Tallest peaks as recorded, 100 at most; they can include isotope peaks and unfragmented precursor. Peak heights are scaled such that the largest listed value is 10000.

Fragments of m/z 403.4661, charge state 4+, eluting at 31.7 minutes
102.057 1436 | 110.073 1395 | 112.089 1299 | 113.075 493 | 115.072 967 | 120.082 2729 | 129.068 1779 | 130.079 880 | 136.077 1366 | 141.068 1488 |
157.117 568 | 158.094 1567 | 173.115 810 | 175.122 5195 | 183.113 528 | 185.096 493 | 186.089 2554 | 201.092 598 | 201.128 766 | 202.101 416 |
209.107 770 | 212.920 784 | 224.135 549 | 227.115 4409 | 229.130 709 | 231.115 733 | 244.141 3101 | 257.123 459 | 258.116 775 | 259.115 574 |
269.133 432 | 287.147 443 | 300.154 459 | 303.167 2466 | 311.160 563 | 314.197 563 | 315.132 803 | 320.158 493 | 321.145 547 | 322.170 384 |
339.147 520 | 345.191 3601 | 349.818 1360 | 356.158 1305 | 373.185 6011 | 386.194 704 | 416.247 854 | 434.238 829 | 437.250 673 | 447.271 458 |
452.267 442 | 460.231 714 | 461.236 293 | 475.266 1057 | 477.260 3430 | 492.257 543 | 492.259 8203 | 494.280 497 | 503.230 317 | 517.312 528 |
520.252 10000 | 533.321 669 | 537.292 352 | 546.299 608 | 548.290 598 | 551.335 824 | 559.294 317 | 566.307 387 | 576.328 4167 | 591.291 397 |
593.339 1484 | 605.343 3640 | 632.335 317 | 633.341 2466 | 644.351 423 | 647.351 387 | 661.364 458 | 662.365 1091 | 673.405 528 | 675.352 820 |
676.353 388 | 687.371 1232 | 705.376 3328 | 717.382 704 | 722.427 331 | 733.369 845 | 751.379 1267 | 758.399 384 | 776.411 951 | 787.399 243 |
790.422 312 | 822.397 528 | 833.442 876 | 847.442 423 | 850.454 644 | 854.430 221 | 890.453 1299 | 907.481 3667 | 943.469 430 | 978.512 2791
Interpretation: SREFIAGGAEVYRR
Probability correct: 99%
Chemical formula: C70H111N23O21
Theoretical neutral mass: 1609.8325 Da
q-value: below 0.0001
Protein: Phosphomethylpyrimidine synthase (thiC, Q8NQW7)
Position in protein: 574-587
Residues whose order the peaks leave open: S1-R2, G8-V11, Y12-R13
What each peak is: 175.122 y1 +R; 494.280 y3 +YR; 850.454 y7; 907.481 y8 +G; 303.167 y8+++; 978.512 y9 +A; 546.299 y10++ +I; 244.141 b2 +SR; 373.185 b3 +E; 520.252 b4 +F; 633.341 b5 +I; 559.294 b11++; 158.094 y1-NH3; 314.197 y2-NH3; 477.260 y3-NH3; 576.328 y4-NH3; 705.376 y5-NH3; 776.411 y6-NH3; 833.442 y7-NH3; 890.453 y8-NH3; 537.292 y10-H2O++; 675.352 y12-H2O++; 227.115 b2-NH3; 356.158 b3-NH3; 503.230 b4-NH3; 345.191 a3; 492.259 a4; 605.343 a5; 129.068 internal-AG; 186.089 internal-AGG; 257.123 internal-AGGA; 300.154 internal-AEV; 315.132 internal-GGAE; 120.082 F immonium; 136.077 Y immonium

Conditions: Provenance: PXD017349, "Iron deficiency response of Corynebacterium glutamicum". Sampled organism(s): Corynebacterium glutamicum ATCC 13032. Conditions of this sample: strain: ATCC 13032; genotype: wild type; material: cells; medium: glucose minimal medium; time: late exponential phase; treatment: regular iron; dose: 36 µM iron. Proteins were proteolysed with trypsin. Instrument used: TripleTOF 6600.